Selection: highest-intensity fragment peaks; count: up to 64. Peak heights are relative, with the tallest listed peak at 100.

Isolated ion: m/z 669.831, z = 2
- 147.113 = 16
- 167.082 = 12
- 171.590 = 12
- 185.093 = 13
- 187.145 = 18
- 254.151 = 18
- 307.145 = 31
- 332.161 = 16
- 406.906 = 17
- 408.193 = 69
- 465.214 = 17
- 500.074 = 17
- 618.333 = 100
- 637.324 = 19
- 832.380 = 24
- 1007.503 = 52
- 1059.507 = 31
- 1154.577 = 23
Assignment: PSFC(+57.02)TKPITC(+57.02)K - 99%
PTMs: carbamidomethylation on C4 and carbamidomethylation on C10
Theoretical neutral mass: 1337.6472 Da
Matched intensity: 66%
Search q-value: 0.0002
Protein: Titin (Ttn, A2ASS6)
Location: 18591-18601
Fragment ions: y1 +K at 147.113, y2 +C(+57.02) at 307.145, y3 +T at 408.193, y5 +PI at 618.333, y8 +C(+57.02)TK at 1007.503, y9 +F at 1154.577, b2 +PS at 185.093, b3 +F at 332.161, b2-H2O at 167.082

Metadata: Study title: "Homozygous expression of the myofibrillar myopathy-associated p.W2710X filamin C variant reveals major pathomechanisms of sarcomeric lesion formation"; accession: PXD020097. The sample was taken from Mus musculus. Recorded for this sample: material: soleus muscle fiber sarcoplasm, laser-microdissected; extract: tryptic digest. Protein digestion was performed with trypsin. Acquired on Q Exactive.